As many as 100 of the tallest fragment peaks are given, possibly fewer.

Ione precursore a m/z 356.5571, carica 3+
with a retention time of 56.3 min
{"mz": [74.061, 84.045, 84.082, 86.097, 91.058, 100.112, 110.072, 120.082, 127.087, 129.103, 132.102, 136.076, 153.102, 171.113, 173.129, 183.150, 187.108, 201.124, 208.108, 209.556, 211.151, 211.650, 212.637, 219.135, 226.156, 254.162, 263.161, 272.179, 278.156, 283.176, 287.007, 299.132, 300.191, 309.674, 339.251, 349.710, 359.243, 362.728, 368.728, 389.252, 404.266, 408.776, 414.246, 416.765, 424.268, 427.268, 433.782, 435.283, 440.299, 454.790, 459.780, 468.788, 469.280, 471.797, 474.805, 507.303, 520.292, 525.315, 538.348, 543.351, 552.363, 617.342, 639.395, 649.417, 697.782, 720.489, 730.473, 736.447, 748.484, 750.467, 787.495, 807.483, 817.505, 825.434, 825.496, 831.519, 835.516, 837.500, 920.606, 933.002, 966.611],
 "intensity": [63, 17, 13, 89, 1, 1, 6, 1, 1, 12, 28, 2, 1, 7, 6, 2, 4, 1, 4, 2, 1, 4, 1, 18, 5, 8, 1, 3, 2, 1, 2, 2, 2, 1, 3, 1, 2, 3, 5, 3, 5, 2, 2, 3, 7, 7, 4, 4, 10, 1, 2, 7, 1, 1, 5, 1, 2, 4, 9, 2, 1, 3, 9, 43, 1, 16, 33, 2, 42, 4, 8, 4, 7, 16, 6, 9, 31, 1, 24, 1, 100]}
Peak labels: 74.061 -> a1 | 84.082 -> K-NH3 immonium | 86.097 -> L/I immonium | 132.102 -> y1 | 171.113 -> a2 | 187.108 -> int VS | 201.124 -> y2-H2O | 219.135 -> y2 | 226.156 -> int PK | 254.162 -> int PR | 263.161 -> b5(2+) | 272.179 -> y5(2+) | 283.176 -> int GPK | 300.191 -> y3-H2O | 424.268 -> int PRIG | 435.283 -> y8(2+) | 459.780 -> b9-H2O(2+) | 468.788 -> b9(2+) | 474.805 -> y9-H2O(2+) | 507.303 -> b5-H2O | 525.315 -> b5 | 543.351 -> y5 | 649.417 -> int PRIGPK | 750.467 -> b7 | 831.519 -> b8-H2O | 966.611 -> y9
ID: TPRIGPKVSL
Conf.: confident, 99%
Close rivals: nothing close
Chemical formula: C48H86N14O13 | Monoisotopic mass: 1066.6499 Da | Mass error: -0.4 ppm | Matched intensity: 56% | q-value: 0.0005 | Source protein: Versican core protein (VCAN, P13611) | Protein positions: 1123-1132 | Taxon: Homo sapiens

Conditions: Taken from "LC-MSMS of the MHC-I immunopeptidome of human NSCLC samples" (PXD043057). Sample: Homo sapiens. Sample details: material: lung tumor tissue; clinical group: non-small cell lung carcinoma; extract: MHC class I immunoprecipitation (W6/32), eluted peptides. Digestion: none; peptides measured without protease treatment. The data come from orbitrap.